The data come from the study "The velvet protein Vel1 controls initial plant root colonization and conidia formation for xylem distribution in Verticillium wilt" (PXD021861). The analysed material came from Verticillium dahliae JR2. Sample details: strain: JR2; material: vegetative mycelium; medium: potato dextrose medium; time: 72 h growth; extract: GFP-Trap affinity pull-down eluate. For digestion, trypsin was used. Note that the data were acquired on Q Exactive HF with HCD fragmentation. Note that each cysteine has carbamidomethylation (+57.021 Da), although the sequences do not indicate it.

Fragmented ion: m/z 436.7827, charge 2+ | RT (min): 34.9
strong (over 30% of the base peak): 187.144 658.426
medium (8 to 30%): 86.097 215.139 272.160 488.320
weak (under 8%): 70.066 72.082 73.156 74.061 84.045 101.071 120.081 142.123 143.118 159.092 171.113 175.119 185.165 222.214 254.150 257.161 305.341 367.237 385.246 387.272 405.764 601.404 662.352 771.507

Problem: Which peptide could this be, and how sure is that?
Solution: TLGLTIVR
Chance of being right: 0.99
Alternatives: nothing close

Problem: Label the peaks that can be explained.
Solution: 72.082 [Imm-V], 74.061 [a1], 86.097 [Imm-L/I], 143.118 [int LG-CO], 171.113 [int LG], 175.119 [y1], 187.144 [a2], 215.139 [b2], 254.150 [b3-H2O], 257.161 [y2-NH3], 272.160 [b3], 367.237 [b4-H2O], 385.246 [b4], 387.272 [y3], 488.320 [y4], 601.404 [y5], 658.426 [y6], 771.507 [y7]

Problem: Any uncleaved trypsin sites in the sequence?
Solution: None were missed.

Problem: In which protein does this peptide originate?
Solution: Sm protein B (BJF96_g10127, A0A2J8BP68), residues 76 to 83.

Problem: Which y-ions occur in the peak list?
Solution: y1, y3, y4, y5, y6 and y7.